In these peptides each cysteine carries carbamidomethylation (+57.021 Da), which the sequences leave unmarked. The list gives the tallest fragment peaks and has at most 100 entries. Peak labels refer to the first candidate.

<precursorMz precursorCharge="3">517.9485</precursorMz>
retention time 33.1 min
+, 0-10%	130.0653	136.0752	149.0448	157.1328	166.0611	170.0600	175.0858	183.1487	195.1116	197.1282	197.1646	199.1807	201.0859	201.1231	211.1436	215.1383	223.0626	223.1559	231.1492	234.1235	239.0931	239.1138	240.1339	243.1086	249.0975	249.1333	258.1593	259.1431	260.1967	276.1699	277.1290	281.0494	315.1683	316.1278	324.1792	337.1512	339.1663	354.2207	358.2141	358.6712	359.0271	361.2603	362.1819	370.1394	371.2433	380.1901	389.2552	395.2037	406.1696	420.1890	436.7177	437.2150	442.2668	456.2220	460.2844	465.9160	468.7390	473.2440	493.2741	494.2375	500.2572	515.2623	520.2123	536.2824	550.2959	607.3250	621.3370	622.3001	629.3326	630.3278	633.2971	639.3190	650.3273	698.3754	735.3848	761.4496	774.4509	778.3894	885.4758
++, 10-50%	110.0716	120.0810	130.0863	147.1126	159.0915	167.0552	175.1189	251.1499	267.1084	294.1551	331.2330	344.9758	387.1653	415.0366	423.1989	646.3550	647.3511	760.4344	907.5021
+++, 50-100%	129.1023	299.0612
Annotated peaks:
y1 +K: 147.1126
y2 +L: 260.1967
y3 +A: 331.2330
y5 +WE: 646.3550
y6 +K: 774.4509
y11²⁺: 698.3754
y11³⁺: 465.9160
b2 +[Carbamyl]-LH: 294.1551
b3 +E: 423.1989
b4 +L: 536.2824
b5 +N: 650.3273
b6 +Q: 778.3894
y1-NH3: 130.0863
y4-H2O: 442.2668
y5-NH3: 629.3326
y5-NH3²⁺: 315.1683
y7-NH3: 885.4758
y10-NH3²⁺: 621.3370
b5-NH3: 633.2971
a1: 129.1023
a3: 395.2037
int HEL-H2O: 362.1819
int HEL: 380.1901
int WEA: 387.1653
int HELN: 494.2375
int KWEA: 515.2623
immonium H: 110.0716
immonium W: 159.0915
Suggested sequence: [Carbamyl]-LHELNQKWEALK - very high, 99%
Molecular formula: C70H110N20O20 | Intensity explained: 43% | Bond coverage: 10 of 11 | Source protein: Spectrin alpha chain, non-erythrocytic 1 (SPTAN1, Q13813) | Protein positions: 865-876 | Taxon: Homo sapiens | Residues the ladder does not order: W8-E9

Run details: The biological material was derived from Homo sapiens. Sample details: material: lung tissue; clinical group: adjacent non-tumor lung; method: label-free LC-MS/MS, Q Exactive, basic reversed-phase fractionation; fraction: bRPLC fraction 04. The peptides result from digestion with trypsin. Which fragmentation method? HCD.